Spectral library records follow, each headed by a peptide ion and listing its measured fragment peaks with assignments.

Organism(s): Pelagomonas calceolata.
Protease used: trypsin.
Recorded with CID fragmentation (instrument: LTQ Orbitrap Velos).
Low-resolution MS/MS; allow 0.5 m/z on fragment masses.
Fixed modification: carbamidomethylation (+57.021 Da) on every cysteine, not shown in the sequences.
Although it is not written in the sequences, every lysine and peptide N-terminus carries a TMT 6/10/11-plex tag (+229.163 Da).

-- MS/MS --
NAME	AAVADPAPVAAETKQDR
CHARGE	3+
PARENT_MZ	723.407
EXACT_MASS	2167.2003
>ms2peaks
m/z 756.72 intensiteit 10000 y12++
m/z 657.39 intensiteit 6265 b5+
m/z 672.71 intensiteit 3921 y10++
m/z 658.34 intensiteit 2216 b5+ isotope
m/z 1006.27 intensiteit 2213
m/z 997.73 intensiteit 1674 b16++
m/z 757.67 intensiteit 1349
m/z 825.49 intensiteit 1235 b7+
m/z 1007.76 intensiteit 898
m/z 372.19 intensiteit 714 b2+
m/z 747.75 intensiteit 639
m/z 471.26 intensiteit 573 b3+
m/z 542.36 intensiteit 566 b4+
m/z 659.32 intensiteit 487
m/z 230.08 intensiteit 426
m/z 826.43 intensiteit 394 b7+ isotope
m/z 1337.70 intensiteit 393
m/z 999.28 intensiteit 377
m/z 1147.62 intensiteit 368 y8+
m/z 755.77 intensiteit 323
m/z 970.85 intensiteit 318
m/z 849.44 intensiteit 316 y14++
m/z 663.98 intensiteit 312
m/z 934.57 intensiteit 302 y16++
m/z 574.31 intensiteit 298 y8++
m/z 656.36 intensiteit 290
m/z 1344.84 intensiteit 285
m/z 301.14 intensiteit 282 b1+
m/z 1340.04 intensiteit 266
m/z 1355.74 intensiteit 263
m/z 877.70 intensiteit 254
m/z 876.59 intensiteit 252 y5+
m/z 666.68 intensiteit 239
m/z 438.63 intensiteit 235
m/z 970.03 intensiteit 234
m/z 670.72 intensiteit 224
m/z 558.89 intensiteit 222
m/z 1076.49 intensiteit 203 y7+
m/z 898.92 intensiteit 203 y15++
m/z 678.47 intensiteit 197
m/z 1354.82 intensiteit 197
m/z 1343.74 intensiteit 192 y10+
m/z 850.44 intensiteit 182
m/z 1338.89 intensiteit 182
m/z 377.95 intensiteit 180
m/z 644.94 intensiteit 169
m/z 461.92 intensiteit 168
m/z 696.77 intensiteit 167
m/z 900.04 intensiteit 162
m/z 494.62 intensiteit 161
m/z 665.39 intensiteit 160
m/z 373.28 intensiteit 157 b2+ isotope
m/z 543.27 intensiteit 156 b4+ isotope
m/z 268.08 intensiteit 153
m/z 503.51 intensiteit 152
m/z 671.73 intensiteit 150
m/z 473.12 intensiteit 149
m/z 814.97 intensiteit 143
m/z 942.08 intensiteit 141
m/z 814.12 intensiteit 141
m/z 953.96 intensiteit 138
m/z 273.30 intensiteit 138
m/z 610.54 intensiteit 137
m/z 538.78 intensiteit 135
Chance of being right: 0.99

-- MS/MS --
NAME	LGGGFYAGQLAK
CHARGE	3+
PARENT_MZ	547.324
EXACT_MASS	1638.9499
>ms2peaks
m/z 597.64 intensiteit 10000 b10++
m/z 447.38 intensiteit 6440 y2+
m/z 633.15 intensiteit 3386 b11++
m/z 448.40 intensiteit 3196
m/z 376.29 intensiteit 2556 y1+
m/z 476.78 intensiteit 1719 b8++
m/z 560.42 intensiteit 1295 y3+
m/z 824.54 intensiteit 951 b6+
m/z 895.56 intensiteit 616 b7+
m/z 661.50 intensiteit 613 b5+
m/z 1080.60 intensiteit 585 b9+
m/z 412.81 intensiteit 537 b6++
m/z 598.58 intensiteit 495
m/z 377.26 intensiteit 464 y1+ isotope
m/z 596.92 intensiteit 438
m/z 477.41 intensiteit 352
m/z 825.49 intensiteit 345 b6+ isotope
m/z 561.44 intensiteit 342 y3+ isotope
m/z 446.39 intensiteit 316
m/z 1081.69 intensiteit 300 b9+ isotope
m/z 485.40 intensiteit 296
m/z 588.72 intensiteit 291
m/z 514.98 intensiteit 284
m/z 896.52 intensiteit 276 b7+ isotope
m/z 257.14 intensiteit 251
m/z 624.57 intensiteit 234
m/z 336.14 intensiteit 233
m/z 634.14 intensiteit 199
m/z 230.17 intensiteit 197
m/z 364.67 intensiteit 197
m/z 521.76 intensiteit 182
m/z 468.17 intensiteit 176
m/z 429.36 intensiteit 175
m/z 400.25 intensiteit 175
m/z 373.38 intensiteit 174
m/z 280.66 intensiteit 173
m/z 449.60 intensiteit 164
m/z 952.60 intensiteit 157
m/z 489.61 intensiteit 153
m/z 375.31 intensiteit 152
m/z 522.65 intensiteit 147
m/z 186.09 intensiteit 147
m/z 677.62 intensiteit 145
m/z 464.19 intensiteit 137
m/z 656.03 intensiteit 134
m/z 579.83 intensiteit 132
m/z 478.17 intensiteit 129
m/z 583.85 intensiteit 123
m/z 642.55 intensiteit 121
m/z 344.91 intensiteit 120
m/z 498.29 intensiteit 119
m/z 586.49 intensiteit 118
m/z 519.47 intensiteit 116
m/z 574.73 intensiteit 115
m/z 745.42 intensiteit 112
m/z 638.34 intensiteit 110
m/z 248.17 intensiteit 109
m/z 743.74 intensiteit 105
m/z 688.55 intensiteit 105
m/z 420.22 intensiteit 105
m/z 408.77 intensiteit 102
m/z 470.86 intensiteit 102
m/z 504.13 intensiteit 100
Chance of being right: 0.99

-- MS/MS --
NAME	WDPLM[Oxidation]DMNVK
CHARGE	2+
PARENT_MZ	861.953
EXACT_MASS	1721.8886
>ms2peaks
m/z 830.42 intensiteit 10000
m/z 531.24 intensiteit 2198 b2+
m/z 1128.67 intensiteit 905
m/z 1192.67 intensiteit 825 y8+
m/z 829.51 intensiteit 656
m/z 532.21 intensiteit 635 b2+ isotope
m/z 720.47 intensiteit 613 y4+
m/z 1129.68 intensiteit 551
m/z 778.93 intensiteit 461
m/z 1193.64 intensiteit 450 y8+ isotope
m/z 821.17 intensiteit 327
m/z 939.50 intensiteit 286
m/z 376.20 intensiteit 286 y1+
m/z 721.48 intensiteit 272 y4+ isotope
m/z 1003.45 intensiteit 238 b6+
m/z 416.24 intensiteit 229 b1+
m/z 1130.64 intensiteit 219
m/z 1194.67 intensiteit 211
m/z 647.41 intensiteit 175
m/z 835.51 intensiteit 161
m/z 533.34 intensiteit 149
m/z 940.52 intensiteit 141
m/z 741.46 intensiteit 136
m/z 912.39 intensiteit 133
m/z 475.32 intensiteit 133 y2+
m/z 824.58 intensiteit 125
m/z 1004.50 intensiteit 125 b6+ isotope
m/z 1243.70 intensiteit 117
m/z 1501.73 intensiteit 115
m/z 822.44 intensiteit 113
m/z 819.53 intensiteit 111
m/z 589.34 intensiteit 107 y3+
m/z 918.56 intensiteit 106
m/z 1502.76 intensiteit 105
m/z 795.59 intensiteit 105
m/z 1347.68 intensiteit 105
m/z 530.18 intensiteit 104
m/z 1307.64 intensiteit 103
Chance of being right: 0.99